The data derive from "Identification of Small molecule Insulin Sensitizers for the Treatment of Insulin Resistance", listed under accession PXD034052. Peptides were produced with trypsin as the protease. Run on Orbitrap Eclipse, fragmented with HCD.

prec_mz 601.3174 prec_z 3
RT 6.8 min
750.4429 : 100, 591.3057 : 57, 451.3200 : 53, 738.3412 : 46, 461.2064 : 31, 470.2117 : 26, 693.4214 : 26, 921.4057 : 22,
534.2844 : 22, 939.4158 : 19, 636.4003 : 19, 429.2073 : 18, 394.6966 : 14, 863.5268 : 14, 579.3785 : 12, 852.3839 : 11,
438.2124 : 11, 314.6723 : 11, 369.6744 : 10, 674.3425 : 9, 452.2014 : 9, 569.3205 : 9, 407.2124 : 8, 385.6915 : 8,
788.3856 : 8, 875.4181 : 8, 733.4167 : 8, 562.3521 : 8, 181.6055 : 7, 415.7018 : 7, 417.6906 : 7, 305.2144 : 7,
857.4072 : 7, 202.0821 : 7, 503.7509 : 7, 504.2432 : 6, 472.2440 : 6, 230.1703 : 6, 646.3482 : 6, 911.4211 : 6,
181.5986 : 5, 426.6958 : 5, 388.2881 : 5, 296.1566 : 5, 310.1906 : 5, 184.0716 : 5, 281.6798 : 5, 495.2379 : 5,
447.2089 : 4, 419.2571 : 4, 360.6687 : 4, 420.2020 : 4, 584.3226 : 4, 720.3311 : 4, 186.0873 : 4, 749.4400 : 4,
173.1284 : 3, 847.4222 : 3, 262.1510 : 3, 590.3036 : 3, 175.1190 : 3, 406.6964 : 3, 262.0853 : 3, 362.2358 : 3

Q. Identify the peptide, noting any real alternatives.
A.
1. [+304.2071]-GGDGM[+15.9949]NSIGGGQK[+304.2071] (99%)

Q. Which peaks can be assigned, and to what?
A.
internal NS-H2O	184.0716
internal GQ	186.0873
internal NS	202.0821
internal M[+15.9949]N	262.0853
y2-NH3²⁺	281.6798
cleaved tag	305.2144
y3-NH3²⁺	310.1906
b1	362.2358
b2	419.2571
y1	451.3200
b3	534.2844
y2-NH3	562.3521
y2	579.3785
b4	591.3057
y3	636.4003
b5-CH4SO	674.3425
y4	693.4214
b5-H2O	720.3311
y5-NH3	733.4167
b5	738.3412
y5	750.4429
b6-CH4SO	788.3856
b6	852.3839
y6	863.5268
b7-CH4SO	875.4181
a7	911.4211
b7-H2O	921.4057
b7	939.4158